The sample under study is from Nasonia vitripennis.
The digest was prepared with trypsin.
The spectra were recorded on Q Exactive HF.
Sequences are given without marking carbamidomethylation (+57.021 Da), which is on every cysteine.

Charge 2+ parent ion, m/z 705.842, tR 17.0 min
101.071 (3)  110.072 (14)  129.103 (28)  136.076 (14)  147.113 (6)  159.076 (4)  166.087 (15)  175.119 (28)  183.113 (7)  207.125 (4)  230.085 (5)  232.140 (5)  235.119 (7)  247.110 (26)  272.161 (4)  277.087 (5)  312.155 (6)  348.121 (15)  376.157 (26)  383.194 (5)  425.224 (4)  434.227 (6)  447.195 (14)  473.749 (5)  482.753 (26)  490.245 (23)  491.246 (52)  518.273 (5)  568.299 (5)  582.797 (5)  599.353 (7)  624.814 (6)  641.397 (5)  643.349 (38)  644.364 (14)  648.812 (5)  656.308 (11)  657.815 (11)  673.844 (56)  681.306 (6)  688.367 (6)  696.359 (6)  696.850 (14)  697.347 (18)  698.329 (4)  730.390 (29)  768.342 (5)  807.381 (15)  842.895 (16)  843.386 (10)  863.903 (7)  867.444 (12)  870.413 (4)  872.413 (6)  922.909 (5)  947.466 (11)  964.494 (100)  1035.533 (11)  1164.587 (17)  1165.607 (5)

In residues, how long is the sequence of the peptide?
Length: 13 residues.

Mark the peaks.
immonium Q	101.071
immonium H	110.072
y1	175.119
b2-CH4SO	183.113
internal-PH-CO	207.125
y2	232.140
internal-PH	235.119
b2	247.110
internal-M[+15.9949]E	277.087
b3-CH4SO	312.155
internal-M[+15.9949]EA	348.121
b3	376.157
b4-CH4SO	383.194
y8-H2O++	425.224
y8++	434.227
b4	447.195
y9-H2O++	473.749
y9++	482.753
y10++	518.273
y11++	582.797
y6	643.349
y12++	656.308
p-CH4SO++	673.844
b6	681.306
p-H2O++	696.850
p-H2O++ iso1	697.347
y7	730.390
b7	768.342
y8	867.444
y9-NH3	947.466
y9	964.494
y10	1035.533
y11	1164.587

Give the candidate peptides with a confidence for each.
  VM[+15.9949]EAPHSPQSVGR (99%)

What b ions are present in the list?
b2, b3, b4, b6 and b7.